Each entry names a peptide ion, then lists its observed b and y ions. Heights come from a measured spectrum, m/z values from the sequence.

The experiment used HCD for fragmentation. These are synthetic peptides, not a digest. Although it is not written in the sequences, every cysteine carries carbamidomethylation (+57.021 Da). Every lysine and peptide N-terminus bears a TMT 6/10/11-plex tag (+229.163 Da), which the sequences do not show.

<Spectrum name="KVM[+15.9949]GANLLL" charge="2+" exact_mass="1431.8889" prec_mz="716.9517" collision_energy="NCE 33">
<masses>594.862 538.320 651.404 245.186 481.299 587.428 686.497 1075.633 445.780 1188.718</masses>
<heights>1.00 0.59 0.56 0.06 0.06 0.03 0.02 0.02 0.01 0.01</heights>
<label>"b7++" "b6++" "b8++" "y2+" "b5++" "b1+" "b2+" "b6+" "b4++" "b7+"</label>
</Spectrum>

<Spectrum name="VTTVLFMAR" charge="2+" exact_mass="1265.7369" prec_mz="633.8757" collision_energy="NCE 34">
<masses>175.119 329.239 743.486 938.513 630.402 890.555</masses>
<heights>1.00 1.00 1.00 1.00 0.67 0.67</heights>
<label>"y1+" "b1+" "b5+" "y8+" "b4+" "b6+"</label>
</Spectrum>

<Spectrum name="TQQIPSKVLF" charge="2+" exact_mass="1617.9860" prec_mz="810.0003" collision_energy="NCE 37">
<masses>587.335 919.581 700.419 621.385 670.919 459.276 331.218 727.461 1032.666 822.529 735.497 884.504 1160.724 1288.783 797.472</masses>
<heights>1.00 0.74 0.59 0.39 0.30 0.25 0.20 0.14 0.08 0.06 0.05 0.05 0.04 0.02 0.01</heights>
<label>"b3+" "y6+" "b4+" "b7++" "b8++" "b2+" "b1+" "b9++" "y7+" "y5+" "y4+" "b6+" "y8+" "y9+" "b5+"</label>
</Spectrum>

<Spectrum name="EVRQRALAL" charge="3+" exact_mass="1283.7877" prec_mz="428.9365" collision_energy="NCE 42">
<masses>359.213 132.102 463.798 307.695 203.139 458.281 449.775 671.420 742.441 485.293 541.835 543.361 614.382</masses>
<heights>1.00 0.88 0.43 0.38 0.33 0.26 0.12 0.12 0.12 0.10 0.07 0.07 0.05</heights>
<label>"b1+" "y1+" "y8++" "b3++" "y2+" "b2+" "b5++" "y6+" "b4+" "b6++" "b7++" "y5+" "b3+"</label>
</Spectrum>

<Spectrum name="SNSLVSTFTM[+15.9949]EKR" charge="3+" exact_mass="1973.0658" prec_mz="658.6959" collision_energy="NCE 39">
<masses>631.361 266.692 518.277 175.119 730.430 817.462 317.202 900.484 431.245 909.503 532.377 918.509 331.213 661.419 672.363 1065.578 622.829 1166.625 1244.651</masses>
<heights>1.00 0.61 0.48 0.39 0.34 0.17 0.15 0.15 0.14 0.11 0.09 0.09 0.08 0.04 0.03 0.03 0.02 0.02 0.01</heights>
<label>"b4+" "y2++" "b3+" "y1+" "b5+" "b6+" "b1+" "b12++" "b2+" "y5+" "y2+" "b7+" "y3++" "y3+" "y9++" "b8+" "y8++" "b9+" "y8+"</label>
</Spectrum>

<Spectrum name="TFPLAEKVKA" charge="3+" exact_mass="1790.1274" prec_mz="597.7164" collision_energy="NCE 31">
<masses>657.431 730.966 478.286 452.323 331.218 623.384 516.845 447.313 552.363 546.381 888.503 672.918 688.423 608.905</masses>
<heights>1.00 0.51 0.44 0.43 0.32 0.24 0.18 0.17 0.15 0.14 0.13 0.12 0.07 0.04</heights>
<label>"y8++" "y9++" "b2+" "y4++" "b1+" "b7++" "y5++" "y2+" "y6++" "y3+" "b6+" "b8++" "b4+" "y7++"</label>
</Spectrum>

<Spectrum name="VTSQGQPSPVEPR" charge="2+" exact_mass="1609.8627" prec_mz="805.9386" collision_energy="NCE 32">
<masses>272.172 830.457 329.239 781.420 1339.706 1282.639 1014.542 430.286 645.377 966.500 597.336 1181.591 517.318 702.398 175.119 1210.663 1094.559 401.214 909.479 684.367 927.510</masses>
<heights>1.00 0.45 0.33 0.31 0.28 0.26 0.14 0.13 0.12 0.12 0.10 0.10 0.08 0.08 0.07 0.05 0.04 0.03 0.03 0.02 0.01</heights>
<label>"y2+" "b6+" "b1+" "y7+" "b11+" "y12+" "b8+" "b2+" "b4+" "y9+" "y5+" "y11+" "b3+" "b5+" "y1+" "b10+" "y10+" "y3+" "y8+" "y6+" "b7+"</label>
</Spectrum>

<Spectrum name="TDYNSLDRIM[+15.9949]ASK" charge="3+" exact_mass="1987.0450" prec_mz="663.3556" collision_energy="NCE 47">
<masses>446.245 534.345 463.308 723.351 376.276 1038.494 810.383 609.308 331.218 597.801 923.467 1612.784</masses>
<heights>1.00 0.50 0.43 0.43 0.42 0.42 0.40 0.36 0.20 0.14 0.12 0.10</heights>
<label>"b2+" "y3+" "y2+" "b4+" "y1+" "b7+" "b5+" "b3+" "b1+" "b8++" "b6+" "b12+"</label>
</Spectrum>

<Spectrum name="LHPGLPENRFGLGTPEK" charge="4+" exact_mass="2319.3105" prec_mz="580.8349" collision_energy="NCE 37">
<masses>480.313 787.430 343.254 317.697 602.371 376.276 505.318 301.689 240.660 634.387 674.383 289.187 872.483 760.440 747.471 1077.614 374.239 539.311 703.419 738.904 809.457 843.972 930.546 573.656 724.404 921.010 577.366 780.946</masses>
<heights>1.00 0.52 0.48 0.47 0.41 0.39 0.26 0.22 0.12 0.12 0.11 0.08 0.08 0.06 0.05 0.04 0.03 0.03 0.03 0.03 0.03 0.03 0.03 0.02 0.02 0.02 0.01 0.01</heights>
<label>"b2+" "y12++" "b1+" "b4++" "y3+" "y1+" "y2+" "y3++" "b2++" "b4+" "y10++" "b3++" "y14++" "y5+" "b5+" "y8+" "b5++" "y8++" "y4+" "y11++" "b13++" "y13++" "y7+" "b14+++" "b11++" "y15++" "b3+" "b12++"</label>
</Spectrum>